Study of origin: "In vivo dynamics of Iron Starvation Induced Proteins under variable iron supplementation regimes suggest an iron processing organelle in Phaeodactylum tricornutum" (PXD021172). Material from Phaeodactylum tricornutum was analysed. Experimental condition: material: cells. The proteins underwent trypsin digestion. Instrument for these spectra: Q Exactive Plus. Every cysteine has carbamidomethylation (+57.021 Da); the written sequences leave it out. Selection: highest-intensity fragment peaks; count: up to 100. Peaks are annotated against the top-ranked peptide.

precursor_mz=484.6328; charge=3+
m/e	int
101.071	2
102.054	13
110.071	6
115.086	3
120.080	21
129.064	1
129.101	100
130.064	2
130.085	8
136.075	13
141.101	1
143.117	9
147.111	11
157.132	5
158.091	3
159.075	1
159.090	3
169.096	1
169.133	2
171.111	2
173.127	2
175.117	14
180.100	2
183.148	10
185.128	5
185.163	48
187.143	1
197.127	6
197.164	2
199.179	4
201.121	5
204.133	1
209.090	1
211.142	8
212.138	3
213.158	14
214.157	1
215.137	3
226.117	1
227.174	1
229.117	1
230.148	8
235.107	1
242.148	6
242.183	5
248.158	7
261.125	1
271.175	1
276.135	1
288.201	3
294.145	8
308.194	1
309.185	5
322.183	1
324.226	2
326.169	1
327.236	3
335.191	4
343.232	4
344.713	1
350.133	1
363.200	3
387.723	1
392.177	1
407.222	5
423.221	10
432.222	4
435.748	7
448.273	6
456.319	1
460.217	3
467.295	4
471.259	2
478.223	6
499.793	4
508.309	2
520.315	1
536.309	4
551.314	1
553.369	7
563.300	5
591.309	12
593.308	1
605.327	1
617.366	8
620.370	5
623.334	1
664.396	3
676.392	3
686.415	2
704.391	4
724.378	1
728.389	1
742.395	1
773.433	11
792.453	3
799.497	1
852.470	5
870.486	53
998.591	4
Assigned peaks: y1-H2O at 129.101, y1-NH3 at 130.085, y1 at 147.111, a2 at 185.163, b2 at 213.158, y2-H2O at 230.148, internal-LAG at 242.148, y2 at 248.158, internal-PPL at 308.194, internal-PLD at 326.169, y3 at 335.191, internal-PPLD at 423.221, y8^2+ at 435.748, y4 at 448.273, y9^2+ at 499.793, y5 at 563.300, y12^2+ at 620.370, internal-PPLDLS at 623.334, y6 at 676.392, y7 at 773.433, y8-H2O at 852.470, y8 at 870.486, y9 at 998.591
Proposed peptide: VLAGIKPPLDLSTK
How sure: 99%
Also possible: none in contention
Mods: none | Elemental formula: C67H118N16O19 | Calculated monoisotopic mass: 1450.8759 Da | Mass error: +0.5 ppm | Matched intensity: 53% | Observed mass: 1450.877 Da | Order not shown by the fragments: V1-L2, A3-I5